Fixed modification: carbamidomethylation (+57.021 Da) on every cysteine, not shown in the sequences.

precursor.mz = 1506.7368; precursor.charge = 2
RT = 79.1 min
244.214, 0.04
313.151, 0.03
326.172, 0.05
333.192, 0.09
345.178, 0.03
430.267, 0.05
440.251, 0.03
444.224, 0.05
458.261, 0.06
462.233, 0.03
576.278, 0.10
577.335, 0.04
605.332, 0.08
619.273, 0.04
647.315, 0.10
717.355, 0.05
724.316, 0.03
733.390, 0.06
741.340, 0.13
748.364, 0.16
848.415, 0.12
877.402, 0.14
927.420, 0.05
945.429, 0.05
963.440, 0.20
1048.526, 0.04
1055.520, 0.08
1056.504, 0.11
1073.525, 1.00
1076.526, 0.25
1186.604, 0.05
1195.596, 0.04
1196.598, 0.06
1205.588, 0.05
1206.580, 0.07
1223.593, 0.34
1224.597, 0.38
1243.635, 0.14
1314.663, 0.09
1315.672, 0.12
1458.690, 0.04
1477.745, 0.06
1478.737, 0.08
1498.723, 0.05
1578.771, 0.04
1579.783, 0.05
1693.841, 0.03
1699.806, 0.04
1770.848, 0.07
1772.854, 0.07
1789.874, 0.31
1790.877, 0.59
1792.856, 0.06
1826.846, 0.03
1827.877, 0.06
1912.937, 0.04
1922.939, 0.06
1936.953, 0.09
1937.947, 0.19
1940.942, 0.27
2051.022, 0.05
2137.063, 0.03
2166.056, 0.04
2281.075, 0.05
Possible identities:
#1 KSEIFQDDIFPNTYAGIPVETANEWK - 99%
Modifications: none | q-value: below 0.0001 | Organism: Entamoeba histolytica | Stretches of unproven order: K1-E3, P11-N12, P18-V19, W25-K26
Peaks accounted for:
  1073.525 y9
  1790.877 y16 M+1
  1224.597 b10 M+1
  1223.593 b10
  1789.874 y16
  1076.526 b9
  963.440 b8
  1937.947 y17 M+1
  748.364 y6
  877.402 y7
  1243.635 y11
  848.415 b7
  1315.672 y12 M+1
  1056.504 y9-NH3
  647.315 y5
  576.278 y4
  333.192 y2
  1936.953 y17
  1314.663 y12
  1055.520 y9-H2O
  1478.737 y13 M+1
  605.332 b5
  1772.854 y16-NH3
  1206.580 b10-NH3
  458.261 b4
  733.390 b6
  1196.598 a10 M+1
  1922.939 b17-NH3
  1477.745 y13
  1579.783 y14 M+1
  1205.588 b10-H2O
  326.172 int. PVE
  444.224 y3-H2O
  430.267 a4
  1186.604 y10
  945.429 b8-H2O
  1195.596 a10
  1048.526 a9
  1578.771 y14
  577.335 a5
  1826.846 b16
  313.151 int. PNT
  462.233 y3
  345.178 b3
  440.251 b4-H2O

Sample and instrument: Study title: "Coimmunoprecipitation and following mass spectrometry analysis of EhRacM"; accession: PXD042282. In terms of species, the sample is from Entamoeba histolytica HM-1:IMSS. The sample: strain: HM-1:IMSS; material: trophozoites; genotype: empty vector (pEhEx-HA mock); treatment: DSP crosslinking; medium: BIS medium; extract: anti-HA co-immunoprecipitation eluate. The digest was prepared with trypsin. Data acquired on Orbitrap Fusion Lumos.